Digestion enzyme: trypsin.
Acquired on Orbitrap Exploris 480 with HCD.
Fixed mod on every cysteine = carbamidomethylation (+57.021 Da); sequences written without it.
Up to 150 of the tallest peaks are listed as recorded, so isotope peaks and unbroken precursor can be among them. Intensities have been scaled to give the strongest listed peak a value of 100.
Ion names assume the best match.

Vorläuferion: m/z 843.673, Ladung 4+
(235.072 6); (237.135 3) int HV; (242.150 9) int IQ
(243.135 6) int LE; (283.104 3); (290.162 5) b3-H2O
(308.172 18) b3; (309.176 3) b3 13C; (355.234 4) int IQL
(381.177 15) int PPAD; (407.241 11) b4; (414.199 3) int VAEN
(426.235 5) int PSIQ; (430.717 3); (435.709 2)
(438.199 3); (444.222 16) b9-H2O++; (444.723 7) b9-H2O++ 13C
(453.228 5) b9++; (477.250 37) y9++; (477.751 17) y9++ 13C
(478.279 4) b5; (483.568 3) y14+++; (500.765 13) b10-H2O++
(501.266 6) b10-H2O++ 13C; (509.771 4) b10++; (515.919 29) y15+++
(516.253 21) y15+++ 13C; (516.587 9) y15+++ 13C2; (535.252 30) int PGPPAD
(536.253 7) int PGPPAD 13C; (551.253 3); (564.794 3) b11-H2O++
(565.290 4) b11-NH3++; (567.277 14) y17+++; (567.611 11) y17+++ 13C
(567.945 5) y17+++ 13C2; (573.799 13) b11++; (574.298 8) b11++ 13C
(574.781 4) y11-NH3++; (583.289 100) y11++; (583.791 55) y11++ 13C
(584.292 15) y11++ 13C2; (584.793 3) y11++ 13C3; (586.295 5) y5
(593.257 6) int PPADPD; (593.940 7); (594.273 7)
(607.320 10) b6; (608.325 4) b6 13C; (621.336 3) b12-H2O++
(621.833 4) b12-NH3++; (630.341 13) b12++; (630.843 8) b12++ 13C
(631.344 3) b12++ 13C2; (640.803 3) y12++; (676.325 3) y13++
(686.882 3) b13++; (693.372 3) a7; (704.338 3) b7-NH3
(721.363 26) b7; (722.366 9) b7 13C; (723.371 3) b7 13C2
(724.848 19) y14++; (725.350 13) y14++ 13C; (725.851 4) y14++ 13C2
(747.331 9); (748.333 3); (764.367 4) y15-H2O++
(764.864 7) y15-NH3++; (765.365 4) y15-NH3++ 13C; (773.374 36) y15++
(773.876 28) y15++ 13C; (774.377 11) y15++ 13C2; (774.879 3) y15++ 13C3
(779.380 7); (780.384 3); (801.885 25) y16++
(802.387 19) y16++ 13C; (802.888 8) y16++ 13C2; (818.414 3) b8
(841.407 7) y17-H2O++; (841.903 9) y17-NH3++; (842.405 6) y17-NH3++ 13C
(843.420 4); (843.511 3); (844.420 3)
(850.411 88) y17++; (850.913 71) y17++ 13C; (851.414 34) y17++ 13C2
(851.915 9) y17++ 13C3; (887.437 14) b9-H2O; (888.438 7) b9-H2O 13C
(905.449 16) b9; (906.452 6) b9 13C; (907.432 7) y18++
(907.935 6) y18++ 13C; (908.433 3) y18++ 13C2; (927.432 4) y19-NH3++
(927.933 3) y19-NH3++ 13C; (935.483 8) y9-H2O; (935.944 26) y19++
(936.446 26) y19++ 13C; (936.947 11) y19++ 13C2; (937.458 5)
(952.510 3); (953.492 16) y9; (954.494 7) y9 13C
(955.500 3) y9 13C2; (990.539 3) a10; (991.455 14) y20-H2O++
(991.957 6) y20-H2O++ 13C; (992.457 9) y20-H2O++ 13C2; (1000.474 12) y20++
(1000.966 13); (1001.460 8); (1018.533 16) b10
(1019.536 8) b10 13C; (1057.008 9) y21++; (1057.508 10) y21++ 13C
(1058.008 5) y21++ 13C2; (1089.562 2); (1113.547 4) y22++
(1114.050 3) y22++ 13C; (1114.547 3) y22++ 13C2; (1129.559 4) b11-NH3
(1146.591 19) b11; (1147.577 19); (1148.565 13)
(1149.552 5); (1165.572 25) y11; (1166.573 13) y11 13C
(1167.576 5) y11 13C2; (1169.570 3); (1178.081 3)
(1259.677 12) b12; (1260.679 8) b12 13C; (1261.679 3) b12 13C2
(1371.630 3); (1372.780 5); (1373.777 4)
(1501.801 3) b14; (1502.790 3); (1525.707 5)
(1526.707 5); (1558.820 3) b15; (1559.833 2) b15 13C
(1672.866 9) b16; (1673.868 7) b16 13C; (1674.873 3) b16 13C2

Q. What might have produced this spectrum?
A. GIHVAENPSIQLLEGNPGPPADPDGGPRPQADR
Confidence: confident
Next best: -

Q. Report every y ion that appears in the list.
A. y5, y9, y11, y12, y13, y14, y15, y16, y17, y18, y19, y20, y21 and y22.

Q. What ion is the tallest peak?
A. Ion: y11++. m/z: 583.289. Corresponds to the last 11 residues (PDGGPRPQADR), charge 2+.

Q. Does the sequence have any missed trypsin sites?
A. Zero missed sites.

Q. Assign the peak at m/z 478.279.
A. Ion b5 is the peak at m/z 478.279: the first 5 residues (GIHVA), charge 1+.